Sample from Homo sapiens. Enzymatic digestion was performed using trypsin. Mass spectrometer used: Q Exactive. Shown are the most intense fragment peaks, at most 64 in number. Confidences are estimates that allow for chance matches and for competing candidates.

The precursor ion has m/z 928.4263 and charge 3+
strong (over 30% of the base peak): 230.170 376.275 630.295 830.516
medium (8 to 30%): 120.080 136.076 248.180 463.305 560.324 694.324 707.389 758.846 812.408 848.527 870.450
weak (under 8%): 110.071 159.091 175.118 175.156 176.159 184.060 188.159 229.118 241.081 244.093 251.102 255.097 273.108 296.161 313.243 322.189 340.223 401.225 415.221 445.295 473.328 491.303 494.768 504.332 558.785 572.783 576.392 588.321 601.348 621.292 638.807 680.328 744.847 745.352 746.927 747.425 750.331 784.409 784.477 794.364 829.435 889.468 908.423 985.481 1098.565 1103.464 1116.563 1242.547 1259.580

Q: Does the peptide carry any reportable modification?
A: Yes, it carries a TMT 6/10/11-plex tag on the N-terminus, phosphorylation on S17 and a TMT 6/10/11-plex tag on K19.

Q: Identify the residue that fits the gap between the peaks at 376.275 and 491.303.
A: The separation is 115.028, consistent with aspartate (D) at residue mass 115.027.

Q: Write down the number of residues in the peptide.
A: Its length is 19 residues.

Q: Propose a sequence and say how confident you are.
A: (tmt)-GRAEGEWEDQEALDYFS(ph)DK(tmt)
Certainty: 99%

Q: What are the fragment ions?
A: 120.080 F immonium, 136.076 Y immonium, 159.091 W immonium, 229.118 int. LD, 230.170 whole tag, 244.093 int. DQ, 322.189 b4^2+, 376.275 y1, 415.221 b6^2+, 491.303 y2, 560.324 y3-H3PO4, 572.783 b8^2+, 621.292 b9-H2O^2+, 630.295 b9^2+, 694.324 b10^2+, 707.389 y4-H3PO4, 750.331 b11-NH3^2+, 758.846 b11^2+, 794.364 b12^2+, 812.408 b6-NH3, 829.435 b6, 870.450 y5-H3PO4, 908.423 b14^2+, 985.481 y6-H3PO4, 1098.565 y7-H3PO4, 1242.547 b9-NH3, 1259.580 b9

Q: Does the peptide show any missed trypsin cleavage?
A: n = 1; after R2.

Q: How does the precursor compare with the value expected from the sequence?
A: Taking 928.4249 as the calculated m/z, the error equals +1.5 ppm.